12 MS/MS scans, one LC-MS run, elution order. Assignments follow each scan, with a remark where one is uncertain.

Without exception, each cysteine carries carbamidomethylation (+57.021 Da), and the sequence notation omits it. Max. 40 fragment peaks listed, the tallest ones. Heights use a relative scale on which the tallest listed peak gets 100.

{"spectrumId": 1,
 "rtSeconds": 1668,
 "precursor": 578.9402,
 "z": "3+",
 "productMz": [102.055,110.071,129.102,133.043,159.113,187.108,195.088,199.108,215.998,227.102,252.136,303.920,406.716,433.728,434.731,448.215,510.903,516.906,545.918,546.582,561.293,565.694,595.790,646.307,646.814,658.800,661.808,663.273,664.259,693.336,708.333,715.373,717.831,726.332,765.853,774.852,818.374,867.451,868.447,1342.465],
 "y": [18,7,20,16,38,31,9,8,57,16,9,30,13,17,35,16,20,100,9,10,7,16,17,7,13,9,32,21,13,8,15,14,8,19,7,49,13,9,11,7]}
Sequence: VSPESQEEGTSDKKVD
Certainty: very likely
Backbone bonds with an ion: 4 of 15
Measured neutral mass: 1733.799 Da
Identified fragments:
- 516.906: y14^3+
- 774.852: y14^2+
- 159.113: a2
- 661.808: y12^2+
- 187.108: b2
- 726.332: y13^2+
- 102.055: imm. E
- 818.374: y15^2+
- 545.918: y15^3+
- 765.853: y14-H2O^2+

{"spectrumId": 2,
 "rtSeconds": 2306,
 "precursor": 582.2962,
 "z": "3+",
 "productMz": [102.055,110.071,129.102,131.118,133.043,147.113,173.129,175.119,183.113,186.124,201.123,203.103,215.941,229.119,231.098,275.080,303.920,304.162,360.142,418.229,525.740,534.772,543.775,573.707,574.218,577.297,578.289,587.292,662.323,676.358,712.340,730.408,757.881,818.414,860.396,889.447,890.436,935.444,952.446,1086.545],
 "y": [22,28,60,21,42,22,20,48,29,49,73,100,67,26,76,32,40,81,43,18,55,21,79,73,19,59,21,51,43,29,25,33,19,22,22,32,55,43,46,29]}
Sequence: TEEVLSPDGSPSKSPSK
Certainty: very likely
Backbone bonds with an ion: 7 of 16
Measured neutral mass: 1743.867 Da
Identified fragments:
- 203.103: a2
- 543.775: y11^2+
- 231.098: b2
- 129.102: y1-H2O
- 587.292: y12^2+
- 360.142: b3
- 730.408: y7
- 1086.545: y11
- 102.055: imm. E
- 147.113: y1
- 534.772: y11-H2O^2+
- 578.289: y12-H2O^2+
- 757.881: y15^2+
- 418.229: y4

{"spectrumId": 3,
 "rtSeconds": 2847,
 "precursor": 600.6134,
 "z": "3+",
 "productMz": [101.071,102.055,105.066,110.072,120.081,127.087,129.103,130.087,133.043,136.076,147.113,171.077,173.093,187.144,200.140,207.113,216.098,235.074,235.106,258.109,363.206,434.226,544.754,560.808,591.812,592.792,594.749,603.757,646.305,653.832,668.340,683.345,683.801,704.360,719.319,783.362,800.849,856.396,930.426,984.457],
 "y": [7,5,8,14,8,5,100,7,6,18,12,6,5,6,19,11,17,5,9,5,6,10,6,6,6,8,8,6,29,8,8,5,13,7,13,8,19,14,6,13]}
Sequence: AKYAYDSAFHPDTGEK
Certainty: near certain
Backbone bonds with an ion: 8 of 15
Measured neutral mass: 1798.818 Da
Identified fragments:
- 129.103: y1-H2O
- 646.305: y6
- 800.849: y14^2+
- 200.140: b2
- 136.076: imm. Y
- 110.072: imm. H
- 719.319: y13^2+
- 683.801: b12^2+
- 147.113: y1
- 207.113: internal YA-CO
- 434.226: y4
- 235.106: internal YA
- 120.081: imm. F
- 783.362: y7
- 130.087: y1-NH3
- 363.206: b3
- 544.754: y10^2+
- 930.426: y8
- 102.055: imm. E

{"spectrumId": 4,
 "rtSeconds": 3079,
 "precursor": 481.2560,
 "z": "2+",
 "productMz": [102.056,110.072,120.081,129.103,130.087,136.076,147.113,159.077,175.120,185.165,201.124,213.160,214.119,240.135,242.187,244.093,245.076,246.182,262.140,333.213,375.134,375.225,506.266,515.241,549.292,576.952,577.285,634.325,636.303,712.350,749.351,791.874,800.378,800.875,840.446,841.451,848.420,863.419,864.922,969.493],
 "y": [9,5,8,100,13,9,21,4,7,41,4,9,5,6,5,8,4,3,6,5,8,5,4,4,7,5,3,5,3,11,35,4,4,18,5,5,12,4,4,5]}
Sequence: LVDQMIDK
Certainty: near certain
Backbone bonds with an ion: 7 of 7
Measured neutral mass: 960.497 Da
Identified fragments:
- 129.103: y1-H2O
- 185.165: a2
- 749.351: y6
- 147.113: y1
- 130.087: y1-NH3
- 848.420: y7
- 213.160: b2
- 375.134: internal DQM
- 262.140: y2
- 375.225: y3
- 634.325: y5
- 506.266: y4

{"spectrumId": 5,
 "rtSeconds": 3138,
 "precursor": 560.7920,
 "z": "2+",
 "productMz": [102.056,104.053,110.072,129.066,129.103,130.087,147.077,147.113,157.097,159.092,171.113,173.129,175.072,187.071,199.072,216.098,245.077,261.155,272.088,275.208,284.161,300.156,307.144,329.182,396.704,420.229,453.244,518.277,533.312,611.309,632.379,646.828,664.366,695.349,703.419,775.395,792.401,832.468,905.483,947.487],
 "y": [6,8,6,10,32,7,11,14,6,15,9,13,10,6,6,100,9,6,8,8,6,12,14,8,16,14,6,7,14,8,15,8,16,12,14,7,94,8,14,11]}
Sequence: TNLPSNTAFR
Certainty: very likely
Backbone bonds with an ion: 3 of 9
Measured neutral mass: 1119.569 Da
Identified fragments:
- 216.098: b2
- 792.401: y7
- 396.704: y7^2+
- 905.483: y8
- 695.349: y6
- 329.182: b3
- 453.244: y8^2+
- 199.072: b2-NH3
Likely co-fragmented peptide: SSDEAVILCK [z=2] - y1 147.113, b2 175.072, y2 307.144, y3 420.229, y4 533.312, y5 632.379, y6 703.419, y8 947.487

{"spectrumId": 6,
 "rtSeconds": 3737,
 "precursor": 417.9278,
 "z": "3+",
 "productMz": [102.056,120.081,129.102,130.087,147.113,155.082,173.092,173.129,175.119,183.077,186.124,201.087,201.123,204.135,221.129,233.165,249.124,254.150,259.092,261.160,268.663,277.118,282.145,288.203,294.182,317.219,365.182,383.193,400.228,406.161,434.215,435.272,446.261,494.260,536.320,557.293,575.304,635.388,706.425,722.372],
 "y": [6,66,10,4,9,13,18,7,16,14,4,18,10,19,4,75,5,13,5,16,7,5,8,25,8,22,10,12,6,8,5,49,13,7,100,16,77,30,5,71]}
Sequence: TFRVLLPLHR
Certainty: toss-up
Next best: SSHLKRPKIGK via the M+1 peak (long shot)
Measured neutral mass: 1250.762 Da
Identified fragments under the best match:
- 120.081: imm. F
- 635.388: y5
- 175.119: y1
- 249.124: b2
- 221.129: a2
Likely co-fragmented peptide: LFEELGK [z=2] - y1 147.113, y2 204.135, b2 261.160, y3 317.219, y4 446.261, y5 575.304, y6 722.372

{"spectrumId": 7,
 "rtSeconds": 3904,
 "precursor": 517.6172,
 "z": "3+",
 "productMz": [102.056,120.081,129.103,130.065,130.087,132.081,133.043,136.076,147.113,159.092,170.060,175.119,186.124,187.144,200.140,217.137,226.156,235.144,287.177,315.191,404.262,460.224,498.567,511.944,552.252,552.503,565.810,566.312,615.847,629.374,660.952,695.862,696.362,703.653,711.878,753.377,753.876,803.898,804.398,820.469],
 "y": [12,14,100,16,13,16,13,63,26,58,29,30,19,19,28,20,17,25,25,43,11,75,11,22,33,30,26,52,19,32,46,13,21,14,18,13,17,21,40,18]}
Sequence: KGSEVESVKEFLAK
Certainty: toss-up
Measured neutral mass: 1549.830 Da
Identified fragments:
- 129.103: y1-H2O
- 200.140: y2-H2O
- 147.113: y1
- 511.944: precursor-NH3^3+
- 186.124: b2
- 711.878: y13^2+
- 120.081: imm. F
- 130.087: y1-NH3
- 102.056: imm. E

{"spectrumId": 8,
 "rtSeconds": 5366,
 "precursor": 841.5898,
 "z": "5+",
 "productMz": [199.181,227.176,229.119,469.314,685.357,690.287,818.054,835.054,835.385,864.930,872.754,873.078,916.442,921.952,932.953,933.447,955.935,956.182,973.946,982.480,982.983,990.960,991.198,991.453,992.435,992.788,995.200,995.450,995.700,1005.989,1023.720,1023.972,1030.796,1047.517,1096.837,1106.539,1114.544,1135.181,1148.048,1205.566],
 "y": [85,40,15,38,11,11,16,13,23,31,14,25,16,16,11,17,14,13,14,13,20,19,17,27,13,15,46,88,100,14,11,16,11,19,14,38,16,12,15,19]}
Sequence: ILSACEKNPTDACQLNYDMHNPFDICAASYRPIYR
Certainty: very likely
Backbone bonds with an ion: 9 of 34
Measured neutral mass: 4202.913 Da
Identified fragments:
- 199.181: a2
- 227.176: b2
- 864.930: y14^2+
- 835.385: y20^3+ isotope
- 921.952: y15^2+
- 1114.544: b10
- 916.442: b8
- 1096.837: y27^3+
- 872.754: y21^3+
- 992.435: y24^3+
- 835.054: y20^3+
- 685.357: y11^2+
- 1030.796: y25^3+

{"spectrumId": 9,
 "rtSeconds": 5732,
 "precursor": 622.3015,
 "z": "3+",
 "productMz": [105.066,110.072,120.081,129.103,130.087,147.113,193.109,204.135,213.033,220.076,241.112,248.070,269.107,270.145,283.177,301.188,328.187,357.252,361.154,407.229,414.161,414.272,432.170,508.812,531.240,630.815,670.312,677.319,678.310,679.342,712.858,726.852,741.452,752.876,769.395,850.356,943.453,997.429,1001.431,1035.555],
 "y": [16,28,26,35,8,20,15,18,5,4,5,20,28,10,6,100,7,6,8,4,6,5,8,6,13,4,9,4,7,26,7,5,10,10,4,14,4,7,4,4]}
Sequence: SCLFPFGLHCTGMPIK
Certainty: very likely
Backbone bonds with an ion: 7 of 15
Measured neutral mass: 1863.883 Da
Identified fragments:
- 129.103: y1-H2O
- 110.072: imm. H
- 679.342: y12^2+
- 120.081: imm. F
- 147.113: y1
- 248.070: b2
- 752.876: y13^2+
- 130.087: y1-NH3
- 361.154: b3
- 357.252: y3
- 943.453: y8
- 220.076: a2
- 630.815: y11^2+
Likely co-fragmented peptide: HMYVFGDFKDVLIPGK [z=3] - y2 204.135, b2 269.107, y3 301.188, y4 414.272, b3 432.170, b4 531.240, b5 678.310, y7 741.452, b7 850.356, b8 997.429

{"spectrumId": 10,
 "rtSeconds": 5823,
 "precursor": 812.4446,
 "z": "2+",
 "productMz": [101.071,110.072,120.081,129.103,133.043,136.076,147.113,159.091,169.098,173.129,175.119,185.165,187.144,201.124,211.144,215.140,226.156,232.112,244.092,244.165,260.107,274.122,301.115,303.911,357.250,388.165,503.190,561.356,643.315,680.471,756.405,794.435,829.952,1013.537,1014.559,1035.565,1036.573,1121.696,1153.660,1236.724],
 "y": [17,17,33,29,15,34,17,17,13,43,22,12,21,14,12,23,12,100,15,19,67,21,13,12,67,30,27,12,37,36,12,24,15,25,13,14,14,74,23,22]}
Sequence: CVQDPSSGLPLLPLK
Certainty: very likely
Backbone bonds with an ion: 6 of 14
Measured neutral mass: 1622.875 Da
Identified fragments:
- 232.112: a2
- 1121.696: y11
- 260.107: b2
- 357.250: y3
- 680.471: y6
- 388.165: b3
- 129.103: y1-H2O
- 503.190: b4
- 1236.724: y12
- 101.071: imm. Q
- 147.113: y1
- 244.092: internal QD
- 133.043: a1
- 211.144: internal LP
- 561.356: y11^2+

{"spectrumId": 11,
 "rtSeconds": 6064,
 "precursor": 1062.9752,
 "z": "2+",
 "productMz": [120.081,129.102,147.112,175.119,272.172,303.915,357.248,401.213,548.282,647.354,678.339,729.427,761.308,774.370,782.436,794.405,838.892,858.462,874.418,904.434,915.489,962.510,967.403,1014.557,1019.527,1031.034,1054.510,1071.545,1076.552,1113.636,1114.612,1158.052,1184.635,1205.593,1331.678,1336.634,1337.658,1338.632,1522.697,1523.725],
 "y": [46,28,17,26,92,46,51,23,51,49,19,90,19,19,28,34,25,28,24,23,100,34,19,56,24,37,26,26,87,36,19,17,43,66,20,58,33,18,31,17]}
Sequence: AGQGCEWMEGGPAFVFEPR
Certainty: very likely
Backbone bonds with an ion: 11 of 18
Measured neutral mass: 2123.936 Da
Identified fragments:
- 272.172: y2
- 1076.552: y10
- 1205.593: y11
- 1336.634: y12
- 548.282: y4
- 647.354: y5
- 120.081: imm. F
- 962.510: y8
- 1522.697: y13
- 175.119: y1
- 1019.527: y9
- 401.213: y3

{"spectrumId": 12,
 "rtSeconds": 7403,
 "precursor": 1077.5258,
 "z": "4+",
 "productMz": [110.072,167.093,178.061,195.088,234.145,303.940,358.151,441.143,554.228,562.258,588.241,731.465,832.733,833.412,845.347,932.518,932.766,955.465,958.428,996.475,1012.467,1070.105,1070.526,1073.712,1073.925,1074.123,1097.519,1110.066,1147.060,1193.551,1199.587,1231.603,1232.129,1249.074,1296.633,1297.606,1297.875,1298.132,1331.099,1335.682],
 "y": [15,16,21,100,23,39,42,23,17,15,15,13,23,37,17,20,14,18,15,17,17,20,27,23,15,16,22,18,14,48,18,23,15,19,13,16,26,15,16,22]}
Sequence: RCPHPLTFDVNNTLHLDYVMAAANLFAQTYGLTGSQDR
Certainty: toss-up
Measured neutral mass: 4306.074 Da
Identified fragments:
- 833.412: y8
- 1097.519: y10
- 955.465: b25^3+
- 996.475: y9
- 562.258: y5
- 110.072: imm. H
- 1147.060: b19^2+
- 1296.633: y12

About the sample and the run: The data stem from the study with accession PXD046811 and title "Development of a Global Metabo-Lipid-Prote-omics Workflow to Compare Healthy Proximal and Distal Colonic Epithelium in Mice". The material is from Mus musculus. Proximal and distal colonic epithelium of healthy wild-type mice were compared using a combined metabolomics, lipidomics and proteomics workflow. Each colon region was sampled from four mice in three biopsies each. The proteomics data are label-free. Recorded for this sample: genotype: wild type; health: healthy. The sample was digested using trypsin. Measured on Q Exactive HF-X (HCD).